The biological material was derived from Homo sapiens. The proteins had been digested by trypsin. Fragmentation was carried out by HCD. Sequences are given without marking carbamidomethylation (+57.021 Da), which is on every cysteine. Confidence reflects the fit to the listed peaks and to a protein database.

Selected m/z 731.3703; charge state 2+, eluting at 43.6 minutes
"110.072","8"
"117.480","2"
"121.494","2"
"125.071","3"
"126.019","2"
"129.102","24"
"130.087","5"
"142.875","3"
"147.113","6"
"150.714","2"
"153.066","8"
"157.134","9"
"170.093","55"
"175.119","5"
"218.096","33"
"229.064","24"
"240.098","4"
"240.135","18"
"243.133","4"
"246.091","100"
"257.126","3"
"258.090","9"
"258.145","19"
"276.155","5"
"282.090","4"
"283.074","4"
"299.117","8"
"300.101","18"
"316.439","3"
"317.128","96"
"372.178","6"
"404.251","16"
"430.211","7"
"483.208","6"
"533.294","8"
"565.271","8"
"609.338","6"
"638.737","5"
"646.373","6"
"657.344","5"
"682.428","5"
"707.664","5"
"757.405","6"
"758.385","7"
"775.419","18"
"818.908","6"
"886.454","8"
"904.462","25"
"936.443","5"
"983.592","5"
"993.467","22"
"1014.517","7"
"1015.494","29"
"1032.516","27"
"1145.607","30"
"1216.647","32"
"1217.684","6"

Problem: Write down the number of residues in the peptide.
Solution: It contains 12 residues.

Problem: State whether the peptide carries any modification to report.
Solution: Yes, it carries deamidation on Q6.

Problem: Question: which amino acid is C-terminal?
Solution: Residue: lysine (K).

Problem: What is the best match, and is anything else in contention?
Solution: NMAIQQ[Deamidated]ELEKEK
Confidence: fairly high, 90%

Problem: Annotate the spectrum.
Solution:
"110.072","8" unassigned
"117.480","2" unassigned
"121.494","2" unassigned
"125.071","3" unassigned
"126.019","2" unassigned
"129.102","24" y1-H2O
"130.087","5" y1-NH3
"142.875","3" unassigned
"147.113","6" y1
"150.714","2" unassigned
"153.066","8" unassigned
"157.134","9" unassigned
"170.093","55" unassigned
"175.119","5" unassigned
"218.096","33" a2
"229.064","24" b2-NH3
"240.098","4" unassigned
"240.135","18" unassigned
"243.133","4" internal EL
"246.091","100" b2
"257.126","3" unassigned
"258.090","9" unassigned
"258.145","19" y2-H2O
"276.155","5" y2
"282.090","4" unassigned
"283.074","4" unassigned
"299.117","8" b3-H2O
"300.101","18" b3-NH3
"316.439","3" unassigned
"317.128","96" b3
"372.178","6" internal Q[Deamidated]EL
"404.251","16" y3
"430.211","7" b4
"483.208","6" unassigned
"533.294","8" y4
"565.271","8" unassigned
"609.338","6" unassigned
"638.737","5" unassigned
"646.373","6" y5
"657.344","5" unassigned
"682.428","5" unassigned
"707.664","5" unassigned
"757.405","6" y6-H2O
"758.385","7" y6-NH3
"775.419","18" y6
"818.908","6" unassigned
"886.454","8" y7-H2O
"904.462","25" y7
"936.443","5" unassigned
"983.592","5" unassigned
"993.467","22" unassigned
"1014.517","7" y8-H2O
"1015.494","29" y8-NH3
"1032.516","27" y8
"1145.607","30" y9
"1216.647","32" y10
"1217.684","6" unassigned

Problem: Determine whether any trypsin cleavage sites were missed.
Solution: The sequence shows 1: after K10.

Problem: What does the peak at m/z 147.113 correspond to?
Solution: The signal at m/z 147.113 is annotated y1: the last residue (K), charge 1+.

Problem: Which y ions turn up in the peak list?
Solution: y1, y2, y3, y4, y5, y6, y7, y8, y9 and y10.

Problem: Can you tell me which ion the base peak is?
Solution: The ion b2 gives the peak at m/z 246.091; it corresponds to the first 2 residues (NM), charge 1+.